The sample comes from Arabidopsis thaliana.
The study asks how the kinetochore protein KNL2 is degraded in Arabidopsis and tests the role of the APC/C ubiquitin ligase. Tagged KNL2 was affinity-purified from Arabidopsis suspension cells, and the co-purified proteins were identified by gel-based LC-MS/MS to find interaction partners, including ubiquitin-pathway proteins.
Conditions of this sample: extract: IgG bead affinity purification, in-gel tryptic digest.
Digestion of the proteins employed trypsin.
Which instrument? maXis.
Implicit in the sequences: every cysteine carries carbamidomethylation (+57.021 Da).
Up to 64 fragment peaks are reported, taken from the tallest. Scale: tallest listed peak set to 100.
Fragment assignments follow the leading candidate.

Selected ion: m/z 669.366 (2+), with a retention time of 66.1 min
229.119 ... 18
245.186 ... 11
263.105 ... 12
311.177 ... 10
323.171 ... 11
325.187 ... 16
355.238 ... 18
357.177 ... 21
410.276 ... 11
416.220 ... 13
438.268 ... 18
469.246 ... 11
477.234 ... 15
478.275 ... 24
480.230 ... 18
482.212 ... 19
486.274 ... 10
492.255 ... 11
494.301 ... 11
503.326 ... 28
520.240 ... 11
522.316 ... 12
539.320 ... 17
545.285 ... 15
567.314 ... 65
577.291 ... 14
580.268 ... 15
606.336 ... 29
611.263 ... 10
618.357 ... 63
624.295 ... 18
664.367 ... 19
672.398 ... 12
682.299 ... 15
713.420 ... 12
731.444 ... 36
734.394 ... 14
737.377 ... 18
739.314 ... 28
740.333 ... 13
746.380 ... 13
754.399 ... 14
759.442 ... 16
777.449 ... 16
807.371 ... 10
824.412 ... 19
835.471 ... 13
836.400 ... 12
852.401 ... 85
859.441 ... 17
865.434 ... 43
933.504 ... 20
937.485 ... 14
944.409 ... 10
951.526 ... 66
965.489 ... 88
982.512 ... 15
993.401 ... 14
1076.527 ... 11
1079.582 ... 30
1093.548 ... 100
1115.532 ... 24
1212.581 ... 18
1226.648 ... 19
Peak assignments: b2 229.119, y2 245.186, internal NHLL 478.275, b6 739.314, a7 824.412, b7 852.401, b8 965.489, b9-NH3 1076.527, b9 1093.548
Likeliest peptide: DIMQNHLLQIL
Certainty: high
PTMs: none; Elemental formula: C59H100N16O17S; Neutral mass: 1336.717 Da; Termini: one end was not made by the enzyme